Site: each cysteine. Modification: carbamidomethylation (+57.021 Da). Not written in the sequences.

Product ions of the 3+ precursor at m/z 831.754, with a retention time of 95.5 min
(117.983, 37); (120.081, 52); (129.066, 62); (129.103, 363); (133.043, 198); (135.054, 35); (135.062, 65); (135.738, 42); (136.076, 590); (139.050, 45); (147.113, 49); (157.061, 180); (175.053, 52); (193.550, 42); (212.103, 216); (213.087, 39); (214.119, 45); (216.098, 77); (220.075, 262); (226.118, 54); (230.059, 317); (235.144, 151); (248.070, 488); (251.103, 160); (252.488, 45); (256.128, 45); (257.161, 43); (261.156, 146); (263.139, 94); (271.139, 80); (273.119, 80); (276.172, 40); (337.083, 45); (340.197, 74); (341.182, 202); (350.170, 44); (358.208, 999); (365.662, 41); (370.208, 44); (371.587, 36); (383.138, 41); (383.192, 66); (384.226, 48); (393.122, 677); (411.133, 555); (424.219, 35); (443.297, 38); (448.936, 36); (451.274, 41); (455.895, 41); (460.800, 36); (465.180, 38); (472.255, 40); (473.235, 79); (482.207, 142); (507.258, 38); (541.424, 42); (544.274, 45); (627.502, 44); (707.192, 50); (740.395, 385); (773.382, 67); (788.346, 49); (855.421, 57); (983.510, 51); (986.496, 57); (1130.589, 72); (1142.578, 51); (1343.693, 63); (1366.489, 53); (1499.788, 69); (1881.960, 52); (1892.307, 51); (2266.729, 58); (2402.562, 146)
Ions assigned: immonium F 120.08 | y1-H2O 129.10 | a1 133.04 | immonium Y 136.08 | y1 147.11 | internal PN 212.10 | internal DP 213.09 | internal VN 214.12 | internal TN 216.10 | a2 220.08 | b2-H2O 230.06 | internal YV-CO 235.14 | b2 248.07 | internal SY 251.10 | y2 261.16 | internal YV 263.14 | internal GVN 271.14 | internal TNG 273.12 | internal FK 276.17 | y3-H2O 340.20 | y3-NH3 341.18 | internal SYV 350.17 | y3 358.21 | internal GVNV 370.21 | a3 383.14 | internal DPVA 383.19 | internal LGVN 384.23 | b3-H2O 393.12 | b3 411.13 | y4 473.24 | y5 544.27 | y7 740.40 | y8 855.42 | y9 983.51 | y10 1130.59 | y12 1343.69 | y14 1499.79
Best hit: CSYVVTNGLGVNVFKDPVADPNK
Chance of being right: 0.99
Intensity explained: 77%
Bond coverage: 13 of 22
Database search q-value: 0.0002
Source protein: Nicotinamide phosphoribosyltransferase (Nampt, Q99KQ4)
Species: Mus musculus
Residues the ladder does not order: C1-S2, V4-L9, G10-V11, N12-V13, P17-V18

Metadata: The origin of the sample is Mus musculus. Experimental condition: fraction: SAX fraction pH 11. The proteins underwent trypsin digestion. The peptide ions were fragmented by HCD.